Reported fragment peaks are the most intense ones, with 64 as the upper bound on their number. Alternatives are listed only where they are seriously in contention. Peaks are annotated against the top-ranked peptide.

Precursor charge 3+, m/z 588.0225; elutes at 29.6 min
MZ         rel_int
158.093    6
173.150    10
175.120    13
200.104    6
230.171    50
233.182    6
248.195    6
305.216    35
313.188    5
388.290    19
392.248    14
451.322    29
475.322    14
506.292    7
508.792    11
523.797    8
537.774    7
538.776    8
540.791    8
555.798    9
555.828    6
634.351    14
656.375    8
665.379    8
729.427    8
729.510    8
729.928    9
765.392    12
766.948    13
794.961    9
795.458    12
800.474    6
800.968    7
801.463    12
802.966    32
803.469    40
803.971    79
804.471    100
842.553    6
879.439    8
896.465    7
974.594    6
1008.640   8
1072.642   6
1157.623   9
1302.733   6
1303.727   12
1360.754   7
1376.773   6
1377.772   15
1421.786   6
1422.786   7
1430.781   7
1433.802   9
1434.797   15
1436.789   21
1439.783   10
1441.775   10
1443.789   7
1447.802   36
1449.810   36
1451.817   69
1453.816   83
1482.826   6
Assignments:
- 451.322: y1 +K(tmtpro)
- 392.248: b1 +(tmtpro)-S
- 506.292: b2 +N
- 634.351: b3 +Q
- 765.392: b4 +M
- 879.439: b5 +N
- 656.375: b6++ +K(tmtpro)
- 305.216: intact tag
Candidate: (tmtpro)-SNQMNK(tmtpro)K(tmtpro), probable, 90%
PTMs: a TMTpro tag on the N-terminus, a TMTpro tag on K6 and a TMTpro tag on K7
Error: +3.9 ppm
Intensity explained: 12%
Bonds covered: 6 of 6
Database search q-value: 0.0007
Residues the ladder does not order: none

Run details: Source organism: Mus musculus. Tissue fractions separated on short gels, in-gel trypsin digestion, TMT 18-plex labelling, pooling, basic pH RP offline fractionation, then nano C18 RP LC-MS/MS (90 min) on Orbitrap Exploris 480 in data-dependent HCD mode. Sample details: run type: fraction series; material: cerebellum; fraction: 20. The peptides come from proteins digested with trypsin. The fragmentation method was HCD, and the measurements were made on Orbitrap Exploris 480.